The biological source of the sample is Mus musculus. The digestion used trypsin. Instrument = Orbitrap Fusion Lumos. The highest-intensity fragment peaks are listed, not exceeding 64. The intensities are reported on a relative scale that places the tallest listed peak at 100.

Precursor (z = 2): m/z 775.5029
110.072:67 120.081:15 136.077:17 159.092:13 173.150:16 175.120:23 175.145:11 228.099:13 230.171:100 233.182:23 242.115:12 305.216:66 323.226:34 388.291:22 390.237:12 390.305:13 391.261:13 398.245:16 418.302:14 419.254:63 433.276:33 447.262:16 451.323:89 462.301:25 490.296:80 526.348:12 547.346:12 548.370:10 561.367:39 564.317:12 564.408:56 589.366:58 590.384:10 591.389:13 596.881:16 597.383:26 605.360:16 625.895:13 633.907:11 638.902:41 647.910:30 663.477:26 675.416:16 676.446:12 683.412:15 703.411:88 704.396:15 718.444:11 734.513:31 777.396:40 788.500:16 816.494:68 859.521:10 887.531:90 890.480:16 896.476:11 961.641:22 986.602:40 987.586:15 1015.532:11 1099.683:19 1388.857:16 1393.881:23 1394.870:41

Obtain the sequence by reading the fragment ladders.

Precursor m/z 775.5029 at 2+ works out to 1548.991 Da neutral mass.

Reading from the C-terminal end, the y series starts at water plus a proton (19.018):
y1 451.323: +432.305 = K(+304.21)
y2 564.408: +113.085 = L/I
y3 663.477: +99.069 = V
y4 734.513: +71.036 = A
y6 961.641: +227.128 = possibly A + R, or L/I + N, or Q + V
From the last y ion up to MH+: 588.36 = possibly Q + R, after taking off the terminal +304.21

From the N-terminus, the b series, with one proton (1.007) as its origin:
b1 419.254: +418.247 = N with the terminal +304.21
b2 490.296: +71.042 = A
b3 589.366: +99.070 = V
b4 703.411: +114.045 = N
b5 816.494: +113.083 = L/I
b6 887.531: +71.037 = A
b7 986.602: +99.071 = V
b8 1099.683: +113.081 = L/I
Step from the last b ion to MH+ less water: 432.30 = K(+304.21)

It matches [+304.2071]-NAVNLAVLK[+304.2071], which is 1548.985 Da by calculation. The mass differences alone cannot distinguish L from I.

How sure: confident, 99%
Annotated peaks: b6 887.531, y1 451.323, b4 703.411, b2 490.296, b5 816.494, whole tag 305.216, b1 419.254, b3 589.366, y2 564.408, b7 986.602, a3 561.367, y4 734.513, y3 663.477, a2 462.301, y6 961.641, b8 1099.683, a5 788.500, a4 675.416, internal AVNL 398.245, a1 391.261